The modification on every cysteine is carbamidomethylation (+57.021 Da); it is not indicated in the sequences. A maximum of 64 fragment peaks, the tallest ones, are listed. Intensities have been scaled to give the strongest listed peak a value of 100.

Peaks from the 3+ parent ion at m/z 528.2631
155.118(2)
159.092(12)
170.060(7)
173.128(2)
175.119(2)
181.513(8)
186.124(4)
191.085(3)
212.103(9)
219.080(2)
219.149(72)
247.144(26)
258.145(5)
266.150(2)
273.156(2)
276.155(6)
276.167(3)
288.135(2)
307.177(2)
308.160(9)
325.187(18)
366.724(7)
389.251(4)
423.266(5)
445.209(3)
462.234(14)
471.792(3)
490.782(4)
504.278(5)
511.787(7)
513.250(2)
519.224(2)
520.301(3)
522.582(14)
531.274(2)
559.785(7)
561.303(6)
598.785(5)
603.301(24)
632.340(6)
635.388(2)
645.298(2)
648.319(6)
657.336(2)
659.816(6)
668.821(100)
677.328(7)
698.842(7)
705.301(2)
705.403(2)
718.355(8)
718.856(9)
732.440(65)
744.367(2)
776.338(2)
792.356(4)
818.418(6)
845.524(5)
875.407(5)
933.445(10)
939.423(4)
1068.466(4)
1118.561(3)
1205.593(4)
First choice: FVMSGKDWAVWEK 99%
Formula: C75H107N17O19S
Calculated monoisotopic mass: 1581.7650 Da
Error: +1.6 ppm
Cleavages seen: 11 of 12
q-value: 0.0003
Stretches of unproven order: E12-K13
Ion assignments: 668.821 y11²⁺, 219.149 a2, 247.144 b2, 603.301 y10²⁺, 522.582 p-NH3³⁺, 462.234 y3, 159.092 imm. W, 933.445 y7, 308.160 y5-NH3²⁺, 718.856 y12²⁺ isotope, 718.355 y12²⁺, 559.785 y9²⁺, 561.303 y4, 276.155 y2, 818.418 y6, 632.340 y5, 659.816 y11-H2O²⁺, 258.145 y2-H2O, 186.124 internal GK, 1205.593 y10, 191.085 internal MS-CO, 445.209 y3-NH3, 1118.561 y9, 273.156 internal SGK, 219.080 internal MS, 531.274 y8²⁺

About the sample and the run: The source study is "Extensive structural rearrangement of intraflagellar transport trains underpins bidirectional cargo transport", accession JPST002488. Sample: Chlamydomonas reinhardtii. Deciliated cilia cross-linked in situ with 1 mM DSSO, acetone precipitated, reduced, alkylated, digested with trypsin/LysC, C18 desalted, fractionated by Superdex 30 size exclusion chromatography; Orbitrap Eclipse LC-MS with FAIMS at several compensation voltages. The sample: strain: CC-4422 (dhc1b-3, mt+); genotype: dhc1b-3 temperature-sensitive dynein-2 heavy chain mutant; material: cilia; treatment: 34 °C for 10 hours, in situ DSSO cross-linking; medium: Tris-acetate-phosphate (TAP); extract: DSSO cross-linked peptides, size exclusion chromatography fraction; fraction: SEC B12. Proteolysis: trypsin. The instrument in this experiment was Orbitrap Eclipse.